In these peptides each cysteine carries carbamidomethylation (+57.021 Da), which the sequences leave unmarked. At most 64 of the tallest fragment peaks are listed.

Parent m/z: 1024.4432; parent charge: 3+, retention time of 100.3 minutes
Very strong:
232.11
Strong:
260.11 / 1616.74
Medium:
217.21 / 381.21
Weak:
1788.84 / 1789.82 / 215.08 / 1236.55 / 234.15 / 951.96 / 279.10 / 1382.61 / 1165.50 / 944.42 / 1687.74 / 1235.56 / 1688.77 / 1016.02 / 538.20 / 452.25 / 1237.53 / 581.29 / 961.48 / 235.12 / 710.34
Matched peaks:
m/z 234.15: y2
m/z 381.21: y3
m/z 452.25: y4
m/z 581.29: y5
m/z 710.34: y6
m/z 944.42: y8
m/z 1235.56: y10
m/z 1382.61: y11
m/z 1616.74: y13
m/z 1788.84: y15
m/z 260.11: b2
m/z 538.20: b4
m/z 232.11: a2
m/z 235.12: int(PH)
m/z 279.10: int(YD)
m/z 1236.55: y10+i
Likeliest peptide: CVYDSGQDMNITAPHFYQAYEEAFSK
How sure: confident
Monoisotopic mass: 3070.3113 Da
Precursor mass error: -1.2 ppm

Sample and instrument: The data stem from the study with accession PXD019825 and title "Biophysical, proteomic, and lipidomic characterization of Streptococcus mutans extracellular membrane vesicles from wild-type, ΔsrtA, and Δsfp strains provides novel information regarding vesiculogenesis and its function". Sample from Streptococcus mutans serotype C. Conditions of this sample: material: cytoplasmic membrane; medium: Terleckyj defined medium; genotype: srtA deletion. Cleaved with trypsin. Mass spectrometer used: Q Exactive HF.